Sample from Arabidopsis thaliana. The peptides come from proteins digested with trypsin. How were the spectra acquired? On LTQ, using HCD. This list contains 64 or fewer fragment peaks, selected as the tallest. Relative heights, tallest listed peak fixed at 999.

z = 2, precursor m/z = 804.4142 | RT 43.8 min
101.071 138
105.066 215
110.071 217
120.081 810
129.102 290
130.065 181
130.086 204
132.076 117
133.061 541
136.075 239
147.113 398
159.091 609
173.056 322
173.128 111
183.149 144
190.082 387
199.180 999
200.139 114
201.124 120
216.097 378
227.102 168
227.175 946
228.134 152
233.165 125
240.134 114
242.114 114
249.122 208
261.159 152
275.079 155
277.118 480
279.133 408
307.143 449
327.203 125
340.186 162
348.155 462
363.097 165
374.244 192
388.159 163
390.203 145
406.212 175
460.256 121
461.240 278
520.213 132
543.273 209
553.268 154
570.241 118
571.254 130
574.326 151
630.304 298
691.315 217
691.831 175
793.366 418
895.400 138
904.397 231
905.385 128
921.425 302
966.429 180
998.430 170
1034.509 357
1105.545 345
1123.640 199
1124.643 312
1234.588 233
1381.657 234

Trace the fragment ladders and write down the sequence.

Neutral precursor mass: 1606.814 Da, from m/z 804.4142 at charge 2+.

y series, C-terminal residue first, counted from water plus a proton (19.018):
y1 147.113: +128.095 = K
y2 307.143: +160.030 = C(+57.02)
y3 406.212: +99.069 = V
y4 543.273: +137.061 = H
y5 630.304: +87.031 = S
y6 793.366: +163.062 = Y
y7 921.425: +128.059 = Q
y8 1034.509: +113.084 = L/I
y9 1105.545: +71.036 = A
y10 1234.588: +129.043 = E
y11 1381.657: +147.069 = F
Last y ion to whole peptide (MH+): 226.16 = tentatively L/I + L/I

From the N-terminus, the b series, with one proton (1.007) as its origin:
b2 227.175: +226.168 = tentatively L/I + L/I
b3 374.244: +147.069 = F
b5 574.326: +200.082 = possibly A + E (order not shown)

Putting the steps together: [226.168 Da]FEALQYSHVC(cam)K. This is not a full sequence. Any L could be I.

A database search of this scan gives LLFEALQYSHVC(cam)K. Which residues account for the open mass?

LL weighs 226.168, for the gap of 226.168.
The peptide's calculated mass is 1606.818 Da.

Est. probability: 0.99
Peak labels:
- 147.113: y1
- 307.143: y2
- 406.212: y3
- 543.273: y4
- 630.304: y5
- 793.366: y6
- 921.425: y7
- 1034.509: y8
- 1105.545: y9
- 1234.588: y10
- 1381.657: y11
- 227.175: b2
- 374.244: b3
- 574.326: b5
- 129.102: y1-H2O
- 130.086: y1-NH3
- 904.397: y7-NH3
- 199.180: a2
- 233.165: internal LF-CO
- 249.122: internal FE-CO
- 261.159: internal LF
- 277.118: internal FE
- 348.155: internal FEA
- 388.159: internal YSH
- 390.203: internal LFE
- 461.240: internal LFEA
- 101.071: imm(Q)
- 110.071: imm(H)
- 120.081: imm(F)
- 136.075: imm(Y)